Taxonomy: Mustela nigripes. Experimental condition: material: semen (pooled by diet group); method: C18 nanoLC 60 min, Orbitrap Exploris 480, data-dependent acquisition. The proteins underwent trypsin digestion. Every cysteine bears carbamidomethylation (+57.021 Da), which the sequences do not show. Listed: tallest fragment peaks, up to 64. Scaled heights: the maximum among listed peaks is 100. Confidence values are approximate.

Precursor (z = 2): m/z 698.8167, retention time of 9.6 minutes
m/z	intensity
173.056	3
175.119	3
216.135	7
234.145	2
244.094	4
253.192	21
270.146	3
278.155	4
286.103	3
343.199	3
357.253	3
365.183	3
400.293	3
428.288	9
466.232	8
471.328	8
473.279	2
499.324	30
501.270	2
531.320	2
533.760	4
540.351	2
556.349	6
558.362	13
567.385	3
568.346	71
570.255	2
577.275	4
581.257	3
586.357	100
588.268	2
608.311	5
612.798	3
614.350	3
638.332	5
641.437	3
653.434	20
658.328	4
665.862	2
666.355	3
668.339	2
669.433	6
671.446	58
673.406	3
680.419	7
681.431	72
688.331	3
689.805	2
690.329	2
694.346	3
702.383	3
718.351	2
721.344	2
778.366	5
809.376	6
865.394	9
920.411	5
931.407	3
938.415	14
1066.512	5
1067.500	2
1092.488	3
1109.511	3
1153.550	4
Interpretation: GDASKEDIDTSMK, probability 90%
Modified residues: none
Calculated mass: 1395.6188 Da
Mass error: +0.1 ppm
Matched intensity: 14%
Order not fixed by the main ion series: G1-D2, M12-K13
Annotated peaks:
- b2, 173.056
- b3, 244.094
- y2, 278.155
- y3, 365.183
- y4, 466.232
- y9^2+, 533.760
- b6-H2O, 570.255
- y10^2+, 577.275
- y5, 581.257
- b6, 588.268
- y11^2+, 612.798
- precursor-H2O^2+, 689.805
- y6, 694.346
- y7, 809.376
- y8-H2O, 920.411
- b9, 931.407
- y8, 938.415
- y9, 1066.512
- y10, 1153.550